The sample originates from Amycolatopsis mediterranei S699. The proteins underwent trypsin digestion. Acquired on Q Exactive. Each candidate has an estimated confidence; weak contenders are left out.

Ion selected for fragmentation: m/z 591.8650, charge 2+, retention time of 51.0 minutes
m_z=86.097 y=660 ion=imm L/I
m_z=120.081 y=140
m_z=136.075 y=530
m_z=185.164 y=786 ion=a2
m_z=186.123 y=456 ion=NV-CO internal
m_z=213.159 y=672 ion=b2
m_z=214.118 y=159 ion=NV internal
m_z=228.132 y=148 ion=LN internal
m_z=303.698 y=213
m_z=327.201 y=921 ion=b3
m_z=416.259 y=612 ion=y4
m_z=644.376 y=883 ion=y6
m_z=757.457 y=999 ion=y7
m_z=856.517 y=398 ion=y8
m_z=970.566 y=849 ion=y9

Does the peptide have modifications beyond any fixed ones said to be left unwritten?
None to report.

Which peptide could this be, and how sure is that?
VLNVILDGLRA, confident, 99%

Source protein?
TetR family transcriptional regulator (RAM_12650, A0A9R0NUX1), residues 177 to 187.

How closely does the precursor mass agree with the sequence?
The mass error is +1.9 ppm, as the calculated m/z is 591.8639.